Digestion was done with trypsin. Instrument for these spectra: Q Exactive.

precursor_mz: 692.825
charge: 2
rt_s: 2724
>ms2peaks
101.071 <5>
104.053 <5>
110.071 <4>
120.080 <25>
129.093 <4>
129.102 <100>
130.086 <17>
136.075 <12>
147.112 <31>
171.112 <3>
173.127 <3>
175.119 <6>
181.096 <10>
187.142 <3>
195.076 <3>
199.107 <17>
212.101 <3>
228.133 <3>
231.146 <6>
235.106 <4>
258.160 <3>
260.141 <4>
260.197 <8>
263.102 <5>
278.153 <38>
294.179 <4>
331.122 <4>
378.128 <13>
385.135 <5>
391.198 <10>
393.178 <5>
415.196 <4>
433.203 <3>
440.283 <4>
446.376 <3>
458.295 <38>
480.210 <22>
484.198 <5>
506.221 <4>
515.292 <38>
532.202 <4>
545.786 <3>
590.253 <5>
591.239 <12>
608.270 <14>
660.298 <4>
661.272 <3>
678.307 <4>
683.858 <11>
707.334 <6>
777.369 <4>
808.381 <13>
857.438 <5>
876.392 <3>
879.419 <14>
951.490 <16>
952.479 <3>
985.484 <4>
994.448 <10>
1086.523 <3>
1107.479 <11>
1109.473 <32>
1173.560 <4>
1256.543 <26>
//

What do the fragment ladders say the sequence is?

The precursor sits at m/z 692.825 with charge 2+, so the neutral mass is 1383.635 Da.

y-ion series, C-terminus onward, starting at 19.018 (water plus a proton):
y1 147.112: +128.094 = K
y2 278.153: +131.041 = M
y3 393.178: +115.025 = D
y4 480.210: +87.032 = S
y5 608.270: +128.060 = Q
y6 707.334: +99.064 = V
y7 808.381: +101.047 = T
y8 879.419: +71.038 = A
y9 994.448: +115.029 = D
y10 1109.473: +115.025 = D
y11 1256.543: +147.070 = F
From the last y ion to the intact peptide (MH+): 128.10 = K

b series (read from the N-terminus; start 1.007, a proton):
b 391.198: +390.191 = residues left unassigned
b 506.221: +115.023 = D
b 678.307: +172.086 = a gap consistent with A + T
b 777.369: +99.062 = V
b 1107.479: +330.110 = residues left unassigned
MH+ - H2O - last b ion: 259.15 = a gap consistent with K + M

Result: KFDDATVQSDMK, 1383.634 Da (calculated).

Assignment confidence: 0.99
Labelled peaks: y1 +K 147.112 | y2 +M 278.153 | y3 +D 393.178 | y4 +S 480.210 | y5 +Q 608.270 | y6 +V 707.334 | y7 +T 808.381 | y8 +A 879.419 | y9 +D 994.448 | y10 +D 1109.473 | y11 +F 1256.543 | b3 +KFD 391.198 | b4 +D 506.221 | b6 +AT 678.307 | b7 +V 777.369 | b10 +QSD 1107.479 | y1-18 129.102 | y1-17 130.086 | y2-18 260.141 | y5-18 590.253 | y5-17 591.239 | b2-18 258.160 | b6-18 660.298 | b6-17 661.272 | int(VQ) 228.133 | int(FD-28) 235.106 | int(FD) 263.102 | int(QSD) 331.122 | int(FDD) 378.128 | imm. Q 101.071 | imm. M 104.053 | imm. F 120.080